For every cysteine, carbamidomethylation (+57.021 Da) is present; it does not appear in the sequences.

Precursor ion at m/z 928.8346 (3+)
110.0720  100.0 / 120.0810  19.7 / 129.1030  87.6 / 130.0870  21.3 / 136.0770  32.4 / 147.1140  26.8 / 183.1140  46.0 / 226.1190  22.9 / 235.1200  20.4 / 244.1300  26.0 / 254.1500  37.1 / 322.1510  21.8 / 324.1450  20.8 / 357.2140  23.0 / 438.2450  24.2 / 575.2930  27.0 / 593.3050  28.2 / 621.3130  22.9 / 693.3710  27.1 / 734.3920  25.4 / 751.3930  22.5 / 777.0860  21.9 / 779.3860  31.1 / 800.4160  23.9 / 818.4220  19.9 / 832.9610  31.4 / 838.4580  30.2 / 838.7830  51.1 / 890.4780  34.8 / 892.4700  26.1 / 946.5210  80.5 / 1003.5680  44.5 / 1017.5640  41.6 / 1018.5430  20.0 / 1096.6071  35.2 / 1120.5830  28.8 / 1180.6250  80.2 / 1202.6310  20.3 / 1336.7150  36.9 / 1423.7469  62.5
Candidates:
  LSAPSHWLLDKLSGVYAPRPSAGPHK [0.99]
Calculated monoisotopic mass: 2783.4871 Da
Precursor error: -1.8 ppm
Explained intensity: 87%
Bond coverage: 15 of 25
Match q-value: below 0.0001
From protein: 40S ribosomal protein S4 (NCU02181, Q7SE03)
Position in protein: 12-37
Neutral mass: 2783.482 Da
Fragment assignments:
imm(H) 110.0720
y1-H2O 129.1030
y1-NH3 130.0870
imm(Y) 136.0770
y1 147.1140
b2-H2O 183.1140
int(AGP) 226.1190
int(PH) 235.1200
int(DK) 244.1300
b3-H2O 254.1500
int(PSH) 322.1510
int(HW) 324.1450
int(LDK) 357.2140
y4 438.2450
b6-H2O 575.2930
b6 593.3050
int(PSHWL) 621.3130
y7 693.3710
a7 751.3930
b7 779.3860
y16 2+ 832.9610
y23 3+ 838.4580
y17 2+ 890.4780
b8 892.4700
y9 946.5210
y19 2+ 1003.5680
y10 1017.5640
y20 2+ 1096.6071
b10 1120.5830
y11 1180.6250
b23 2+ 1202.6310
y13 1336.7150
y14 1423.7469

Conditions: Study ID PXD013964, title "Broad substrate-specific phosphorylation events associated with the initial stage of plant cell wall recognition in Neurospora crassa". Taxonomy: Neurospora crassa. Recorded for this sample: strain: FGSC 2489; genotype: wild type; medium: Vogel's salts, pre-grown on 2% sucrose; treatment: cellobiose; dose: 0.5%; time: 2 minute. The proteins underwent trypsin digestion. The mass spectrometer was Q Exactive.